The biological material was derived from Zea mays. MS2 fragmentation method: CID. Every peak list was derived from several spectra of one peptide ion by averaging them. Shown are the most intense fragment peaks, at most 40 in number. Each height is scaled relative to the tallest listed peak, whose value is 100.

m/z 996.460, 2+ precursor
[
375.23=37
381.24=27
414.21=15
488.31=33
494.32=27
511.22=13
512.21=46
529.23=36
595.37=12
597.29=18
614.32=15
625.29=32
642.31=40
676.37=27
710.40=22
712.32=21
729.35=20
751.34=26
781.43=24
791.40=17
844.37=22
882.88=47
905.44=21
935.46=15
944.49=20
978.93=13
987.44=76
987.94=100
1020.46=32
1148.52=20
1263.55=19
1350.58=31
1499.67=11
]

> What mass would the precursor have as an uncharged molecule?
It comes to 1990.905 Da, via (m/z − 1.00728) × 2.

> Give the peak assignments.
375.23 y3, 414.21 b3, 488.31 y4, 511.22 b4-H2O, 512.21 b4-NH3, 529.23 b4, 614.32 a5, 625.29 b5-NH3, 642.31 b5, 676.37 y6, 712.32 b6-NH3, 729.35 b6, 791.40 y7, 844.37 b7, 882.88 y15(2+), 905.44 y8, 987.44 p-H2O(2+), 987.94 p-NH3(2+), 1020.46 y9, 1148.52 y10, 1263.55 y11, 1350.58 y12

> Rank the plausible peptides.
QVWDLSDQDNDGMLSLR
Confidence in the match: firm, 99%

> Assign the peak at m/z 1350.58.
The peak at m/z 1350.58 is assigned to y12, which represents the last 12 residues (SDQDNDGMLSLR), charge 1+.